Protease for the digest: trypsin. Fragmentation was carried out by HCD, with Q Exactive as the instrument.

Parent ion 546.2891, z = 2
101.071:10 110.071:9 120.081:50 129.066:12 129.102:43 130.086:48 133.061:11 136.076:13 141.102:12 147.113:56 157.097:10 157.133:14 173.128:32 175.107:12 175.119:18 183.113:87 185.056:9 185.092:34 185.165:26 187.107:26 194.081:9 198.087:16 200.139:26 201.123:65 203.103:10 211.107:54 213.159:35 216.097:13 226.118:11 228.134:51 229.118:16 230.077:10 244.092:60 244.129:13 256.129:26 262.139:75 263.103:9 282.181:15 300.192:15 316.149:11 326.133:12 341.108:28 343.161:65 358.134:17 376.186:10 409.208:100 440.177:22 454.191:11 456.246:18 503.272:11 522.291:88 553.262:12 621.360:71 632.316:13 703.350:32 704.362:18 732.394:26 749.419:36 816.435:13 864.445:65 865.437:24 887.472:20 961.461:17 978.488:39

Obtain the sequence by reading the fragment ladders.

The precursor at m/z 546.2891 with charge 2+ has a neutral mass of 1090.564 Da.

y series, reading in from the C-terminus, initial value water plus a proton (19.018):
y1 147.113: +128.095 = K
y2 262.139: +115.026 = D
y3 409.208: +147.069 = F
y4 522.291: +113.083 = L/I
y5 621.360: +99.069 = V
y6 749.419: +128.059 = Q
y7 864.445: +115.026 = a mass that would fit D
y8 978.488: +114.043 = N
Step from the final y ion to the whole peptide (MH+): 113.08 = L/I

b series (read from the N-terminus; start 1.007, a proton):
b2 228.134: +227.127 = maybe A + R, or L/I + N, or Q + V; order not shown
b3 343.161: +115.027 = a mass that would fit D

Partial sequence: LN[115.027]QVLFDK. L is written for L/I.

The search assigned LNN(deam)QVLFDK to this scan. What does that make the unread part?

- N(deam): calculated 115.027, observed 115.027
The whole peptide comes to 1090.566 Da, against 1090.564 measured.

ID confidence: 0.99
What each peak is: Imm-Q = 101.071; Imm-F = 120.081; y1-H2O+ = 129.102; y1-NH3+ = 130.086; y1+ = 147.113; internal VL-CO = 185.165; a2+ = 200.139; b2-NH3+ = 211.107; internal VL = 213.159; internal N(deam)Q-CO = 216.097; b2+ = 228.134; internal NN(deam) = 230.077; internal N(deam)Q = 244.092; y2-H2O+ = 244.129; y2+ = 262.139; internal FD = 263.103; b3-NH3+ = 326.133; b3+ = 343.161; internal NN(deam)Q = 358.134; internal LFD = 376.186; y3+ = 409.208; b4-NH3+ = 454.191; internal N(deam)QVL = 456.246; y4+ = 522.291; b5-NH3+ = 553.262; y5+ = 621.360; y6-NH3+ = 732.394; y6+ = 749.419; y7+ = 864.445; y8-NH3+ = 961.461; y8+ = 978.488